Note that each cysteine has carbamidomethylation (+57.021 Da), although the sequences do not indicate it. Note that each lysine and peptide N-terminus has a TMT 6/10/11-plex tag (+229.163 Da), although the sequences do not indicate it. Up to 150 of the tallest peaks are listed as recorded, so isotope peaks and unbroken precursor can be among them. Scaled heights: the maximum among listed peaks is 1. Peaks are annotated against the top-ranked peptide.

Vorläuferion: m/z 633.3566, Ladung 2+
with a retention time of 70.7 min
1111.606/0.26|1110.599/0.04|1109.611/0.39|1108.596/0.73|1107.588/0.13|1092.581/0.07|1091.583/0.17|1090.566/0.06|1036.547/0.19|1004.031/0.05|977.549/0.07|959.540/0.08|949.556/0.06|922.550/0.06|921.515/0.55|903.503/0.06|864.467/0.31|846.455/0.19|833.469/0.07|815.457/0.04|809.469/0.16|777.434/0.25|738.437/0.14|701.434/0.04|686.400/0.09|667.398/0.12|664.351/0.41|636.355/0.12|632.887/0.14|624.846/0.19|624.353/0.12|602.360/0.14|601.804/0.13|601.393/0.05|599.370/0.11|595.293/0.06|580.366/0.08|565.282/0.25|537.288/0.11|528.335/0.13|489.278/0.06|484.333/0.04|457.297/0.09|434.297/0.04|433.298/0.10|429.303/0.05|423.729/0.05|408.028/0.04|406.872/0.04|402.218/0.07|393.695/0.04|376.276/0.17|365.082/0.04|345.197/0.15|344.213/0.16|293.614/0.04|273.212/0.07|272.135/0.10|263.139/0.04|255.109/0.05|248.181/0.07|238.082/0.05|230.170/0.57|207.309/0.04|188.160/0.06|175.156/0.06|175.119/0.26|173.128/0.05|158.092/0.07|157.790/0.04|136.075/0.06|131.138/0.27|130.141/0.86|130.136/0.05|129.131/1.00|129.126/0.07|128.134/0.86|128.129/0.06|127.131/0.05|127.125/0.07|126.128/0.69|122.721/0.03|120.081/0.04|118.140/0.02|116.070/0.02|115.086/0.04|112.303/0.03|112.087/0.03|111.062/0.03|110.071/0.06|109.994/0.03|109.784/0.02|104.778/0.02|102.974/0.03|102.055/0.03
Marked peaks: Imm-R-NH3 at 112.087, reporter at 126.128, reporter at 127.125, reporter at 127.131, reporter at 128.129, reporter at 128.134, reporter at 129.126, reporter at 129.131, reporter at 130.136, reporter at 130.141, reporter at 131.138, Imm-Y at 136.075, y1-NH3 at 158.092, y1 at 175.119, tag ion at 230.170, int(YV) at 263.139, y2-NH3 at 272.135, b1 at 345.197, b2 at 402.218, y4 at 489.278, a3 at 537.288, b3 at 565.282, y5 at 602.360, parent-H2O^2+ at 624.353, parent-NH3^2+ at 624.846, a4 at 636.355, b4 at 664.351, y6 at 701.434, b5 at 777.434, b6-H2O at 846.455, b6 at 864.467, y8-H2O at 903.503, y8 at 921.515, a7 at 949.556, b7-H2O at 959.540, b7 at 977.549, b8 at 1091.583, b8 isotope at 1092.581
Peptide call: DGYVLSLNR
Probability correct: 0.99
Precursor error: +0.6 ppm; Backbone bonds with an ion: 8 of 8; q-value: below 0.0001; Protein: Cystatin fetuin-B-type domain-containing protein (FETUB, A0ABI7ZI23); Residues: 97-105; Precursor neutral mass: 1264.699 Da

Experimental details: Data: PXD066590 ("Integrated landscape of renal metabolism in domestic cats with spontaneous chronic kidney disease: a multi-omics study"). Derived from Felis catus. Recorded for this sample: material: kidney medulla. Digestion enzyme: trypsin. MS used: Orbitrap Fusion Lumos.